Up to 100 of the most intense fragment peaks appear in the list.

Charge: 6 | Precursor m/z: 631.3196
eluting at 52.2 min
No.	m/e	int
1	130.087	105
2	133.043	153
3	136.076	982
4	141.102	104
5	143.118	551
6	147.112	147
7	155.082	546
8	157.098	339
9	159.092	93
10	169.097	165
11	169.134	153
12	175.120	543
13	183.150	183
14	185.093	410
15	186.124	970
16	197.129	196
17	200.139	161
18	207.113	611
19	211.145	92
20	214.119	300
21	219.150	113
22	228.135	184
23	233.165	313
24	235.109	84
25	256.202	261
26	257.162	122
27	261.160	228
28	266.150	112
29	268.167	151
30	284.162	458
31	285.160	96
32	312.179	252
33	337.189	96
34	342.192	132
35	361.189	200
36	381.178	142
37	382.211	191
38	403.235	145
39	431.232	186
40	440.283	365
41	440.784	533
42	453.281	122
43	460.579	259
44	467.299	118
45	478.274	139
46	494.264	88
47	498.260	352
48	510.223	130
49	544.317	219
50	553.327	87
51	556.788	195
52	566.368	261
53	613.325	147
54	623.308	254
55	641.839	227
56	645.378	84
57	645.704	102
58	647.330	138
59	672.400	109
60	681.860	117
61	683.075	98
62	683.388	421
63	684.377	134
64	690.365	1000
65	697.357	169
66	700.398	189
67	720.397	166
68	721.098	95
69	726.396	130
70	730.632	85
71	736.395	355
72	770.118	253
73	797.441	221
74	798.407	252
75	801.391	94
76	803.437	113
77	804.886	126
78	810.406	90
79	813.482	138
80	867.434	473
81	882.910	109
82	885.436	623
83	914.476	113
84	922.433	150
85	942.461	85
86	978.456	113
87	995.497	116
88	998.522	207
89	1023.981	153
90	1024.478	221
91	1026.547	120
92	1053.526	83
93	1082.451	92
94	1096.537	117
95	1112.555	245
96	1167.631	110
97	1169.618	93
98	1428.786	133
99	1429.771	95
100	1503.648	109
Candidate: SPVFLYEDHTGKPGPEEYPLFPGINLSDGKWHR (very high, 99%)
Modified residues: none; Calculated mass: 3781.8529 Da; Backbone bonds with an ion: 16 of 32; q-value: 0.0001; Protein: Collagen alpha-1(V) chain (Col5a1, O88207); Residues: 135-167; Order taken from the database: S1-P2, Y6-Y18, P19-F21, G29-K30
Assignments: y1 at 175.120, y2 at 312.179, y3 at 498.260, y5(2+) at 342.192, y6 at 798.407, y7 at 885.436, y8 at 998.522, y9 at 1112.555, y9(2+) at 556.788, y10(2+) at 613.325, y11(2+) at 641.839, y12(2+) at 690.365, y12(3+) at 460.579, b2 at 185.093, b3 at 284.162, b4 at 431.232, b5 at 544.317, b18(2+) at 1023.981, y7-H2O at 867.434, b3-H2O at 266.150, b15-NH3(2+) at 804.886, a2 at 157.098, a4 at 403.235, internal PGI at 268.167, internal PGPE at 381.178, internal PGIN at 382.211, internal PGPEE at 510.223, Imm-Y at 136.076, Imm-W at 159.092, b18(2+) 13C at 1024.478

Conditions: The sample is from Mus musculus. The protein sample was treated with trypsin for digestion. Spectra from Q Exactive, fragmentation method HCD.